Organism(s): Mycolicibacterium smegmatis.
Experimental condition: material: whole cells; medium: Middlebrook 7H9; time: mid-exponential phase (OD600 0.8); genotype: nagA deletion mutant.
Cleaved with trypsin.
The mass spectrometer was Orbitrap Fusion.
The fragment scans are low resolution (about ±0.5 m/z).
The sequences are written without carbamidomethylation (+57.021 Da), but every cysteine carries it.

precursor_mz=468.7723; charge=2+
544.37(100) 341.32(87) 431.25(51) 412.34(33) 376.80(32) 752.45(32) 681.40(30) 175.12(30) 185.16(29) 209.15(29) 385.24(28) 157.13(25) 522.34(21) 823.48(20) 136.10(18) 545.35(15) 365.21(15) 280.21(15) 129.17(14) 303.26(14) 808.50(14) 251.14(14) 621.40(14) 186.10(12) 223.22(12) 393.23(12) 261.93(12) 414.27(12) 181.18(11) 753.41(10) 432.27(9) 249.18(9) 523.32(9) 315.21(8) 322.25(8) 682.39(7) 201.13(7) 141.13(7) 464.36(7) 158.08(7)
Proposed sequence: IAAHLQAGR, probability 99%
Formula: C40H69N15O11; Bonds covered: 7 of 8; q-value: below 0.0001; Protein's organism: Mycolicibacterium smegmatis
Annotation: 157.13 a2 or y1-H2O; 175.12 y1; 185.16 b2; 303.26 y3; 341.32 y6²⁺; 365.21 a4; 376.80 y7²⁺; 393.23 b4; 412.34 y8²⁺; 414.27 y4-NH3; 431.25 y4; 432.27 y4 M+1; 544.37 y5; 545.35 y5 M+1; 681.40 y6; 682.39 y6 M+1; 752.45 y7; 753.41 y7 M+1; 823.48 y8